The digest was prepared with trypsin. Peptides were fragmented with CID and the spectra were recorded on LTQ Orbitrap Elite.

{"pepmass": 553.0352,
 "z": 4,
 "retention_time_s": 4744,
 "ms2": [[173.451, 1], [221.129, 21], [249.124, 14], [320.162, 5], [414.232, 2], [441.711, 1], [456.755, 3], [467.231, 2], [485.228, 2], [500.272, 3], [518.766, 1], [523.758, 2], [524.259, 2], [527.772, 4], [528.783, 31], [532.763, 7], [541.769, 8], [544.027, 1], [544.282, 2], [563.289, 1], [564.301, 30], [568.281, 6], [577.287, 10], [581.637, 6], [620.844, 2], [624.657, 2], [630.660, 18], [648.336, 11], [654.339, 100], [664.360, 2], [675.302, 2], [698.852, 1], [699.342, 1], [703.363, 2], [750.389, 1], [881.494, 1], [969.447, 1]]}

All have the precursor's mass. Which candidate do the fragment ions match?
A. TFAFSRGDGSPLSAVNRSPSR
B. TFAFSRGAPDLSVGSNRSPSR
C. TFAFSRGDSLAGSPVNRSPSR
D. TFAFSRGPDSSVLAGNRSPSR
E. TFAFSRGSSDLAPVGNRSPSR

C, sequence TFAFSRGDSLAGSPVNRSPSR. In terms of matched b and y ions, the counts are 10 for A, 8 for B, 20 for C, 8 for D and 8 for E.

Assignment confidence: very high, 99%
Assigned peaks: 221.129 is a2, 249.124 is b2, 320.162 is b3, 414.232 is y12+++, 441.711 is b8++, 456.755 is y8++, 467.231 is b4, 485.228 is b9++, 500.272 is y9++, 527.772 is y20++++, 528.783 is y10++, 532.763 is b10-H2O++, 541.769 is b10++, 564.301 is y11++, 568.281 is b11-H2O++, 577.287 is b11++, 581.637 is y17+++, 620.844 is y12++, 630.660 is y18+++, 654.339 is y19+++, 664.360 is y13++, 703.363 is y20+++, 750.389 is y15++, 969.447 is b9